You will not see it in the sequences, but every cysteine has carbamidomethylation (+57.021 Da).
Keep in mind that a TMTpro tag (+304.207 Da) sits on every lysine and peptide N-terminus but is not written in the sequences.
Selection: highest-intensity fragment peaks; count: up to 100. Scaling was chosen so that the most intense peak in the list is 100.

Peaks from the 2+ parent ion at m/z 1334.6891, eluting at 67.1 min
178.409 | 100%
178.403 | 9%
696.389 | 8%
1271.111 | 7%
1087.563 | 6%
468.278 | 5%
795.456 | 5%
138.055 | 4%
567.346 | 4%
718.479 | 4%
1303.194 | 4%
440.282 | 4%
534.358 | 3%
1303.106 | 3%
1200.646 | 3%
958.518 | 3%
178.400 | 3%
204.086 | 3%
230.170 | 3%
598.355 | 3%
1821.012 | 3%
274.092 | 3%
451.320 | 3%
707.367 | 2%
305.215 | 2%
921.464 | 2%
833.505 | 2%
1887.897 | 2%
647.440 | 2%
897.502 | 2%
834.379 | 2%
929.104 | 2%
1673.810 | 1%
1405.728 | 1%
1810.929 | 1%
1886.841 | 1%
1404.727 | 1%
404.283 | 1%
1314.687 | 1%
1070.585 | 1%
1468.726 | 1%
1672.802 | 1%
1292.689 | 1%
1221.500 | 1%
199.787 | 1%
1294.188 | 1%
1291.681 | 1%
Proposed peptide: YVEVYEINNEDVDALM(ox)K 0.99
Modifications: oxidation on M16 | Chemical formula: C106[13C]14H188N22[15N]4O39S | Error: +1.4 ppm | Cleavages seen: 12 of 16 | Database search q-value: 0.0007 | Protein: G-rich sequence factor 1 (GRSF1, Q12849) | Observed mass: 2667.364 Da | Order not fixed by the main ion series: N9-D11, D13-L15
Identified fragments: {"305.215": "intact tag", "440.282": "a1", "451.320": "y1", "468.278": "b1", "534.358": "y2-CH4SO", "567.346": "b2", "598.355": "y2", "647.440": "y3-CH4SO", "696.389": "b3", "718.479": "y4-CH4SO", "795.456": "b4", "833.505": "y5-CH4SO", "897.502": "y5", "958.518": "b5", "1087.563": "b6", "1200.646": "b7", "1314.687": "b8", "1404.727": "y10-CH4SO", "1405.728": "y10-CH4SO iso1", "1468.726": "y10", "1672.802": "b11", "1673.810": "b11 iso1"}

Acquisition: The sample was obtained from Homo sapiens. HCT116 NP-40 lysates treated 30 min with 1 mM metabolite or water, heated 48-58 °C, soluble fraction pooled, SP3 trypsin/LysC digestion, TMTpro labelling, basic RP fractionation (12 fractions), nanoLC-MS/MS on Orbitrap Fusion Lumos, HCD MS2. The sample: strain: HCT116; material: cell lysate; extract: soluble fraction after 48-58 °C heat gradient; multiplexed treatments: water control, O-acetyl-ADP-ribose, ADP-ribose, nicotinamide, NAD, AMP (1 mM each). Proteins were proteolysed with trypsin. Acquisition: HCD on Orbitrap Fusion Lumos.